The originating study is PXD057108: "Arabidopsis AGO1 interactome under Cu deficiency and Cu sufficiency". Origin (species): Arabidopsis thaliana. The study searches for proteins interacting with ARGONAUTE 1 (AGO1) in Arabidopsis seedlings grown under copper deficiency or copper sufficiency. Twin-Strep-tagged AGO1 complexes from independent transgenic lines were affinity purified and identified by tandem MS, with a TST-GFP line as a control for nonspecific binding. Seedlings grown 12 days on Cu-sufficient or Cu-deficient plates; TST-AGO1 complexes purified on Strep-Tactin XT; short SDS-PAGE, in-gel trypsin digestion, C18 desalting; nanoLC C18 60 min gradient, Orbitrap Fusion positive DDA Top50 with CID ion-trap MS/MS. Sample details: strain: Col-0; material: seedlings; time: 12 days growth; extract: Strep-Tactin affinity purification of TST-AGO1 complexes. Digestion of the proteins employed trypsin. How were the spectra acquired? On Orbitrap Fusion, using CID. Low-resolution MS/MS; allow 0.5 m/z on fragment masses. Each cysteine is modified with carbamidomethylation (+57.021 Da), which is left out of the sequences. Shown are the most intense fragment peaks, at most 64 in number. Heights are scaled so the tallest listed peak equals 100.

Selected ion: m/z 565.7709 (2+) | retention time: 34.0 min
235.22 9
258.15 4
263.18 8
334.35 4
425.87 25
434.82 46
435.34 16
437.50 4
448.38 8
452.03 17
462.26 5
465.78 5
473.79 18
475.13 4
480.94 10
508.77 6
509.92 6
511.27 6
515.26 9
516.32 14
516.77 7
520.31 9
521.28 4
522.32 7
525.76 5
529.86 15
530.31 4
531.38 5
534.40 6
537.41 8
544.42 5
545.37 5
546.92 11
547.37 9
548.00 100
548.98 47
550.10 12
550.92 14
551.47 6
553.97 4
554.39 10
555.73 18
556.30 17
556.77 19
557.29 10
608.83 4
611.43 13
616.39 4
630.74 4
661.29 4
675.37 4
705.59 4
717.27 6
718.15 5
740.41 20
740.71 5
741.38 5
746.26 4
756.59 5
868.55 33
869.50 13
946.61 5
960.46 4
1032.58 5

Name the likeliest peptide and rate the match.
1) VYQEYCIR - probable

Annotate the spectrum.
ion	m/z
y3	448.38
y4	611.43
y5	740.41
y6	868.55
y6^2+	434.82
y7^2+	516.32
b2	263.18
b4	520.31
y6-H2O^2+	425.87
a2	235.22
prec-H2O^2+	556.77
y6 M+1	869.50

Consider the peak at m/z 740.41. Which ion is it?
The peak at m/z 740.41 is the ion y5, which here means the last 5 residues (EYCIR), charge 1+.

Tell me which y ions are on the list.
y3, y4, y5, y6 and y7.

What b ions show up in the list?
b2 and b4.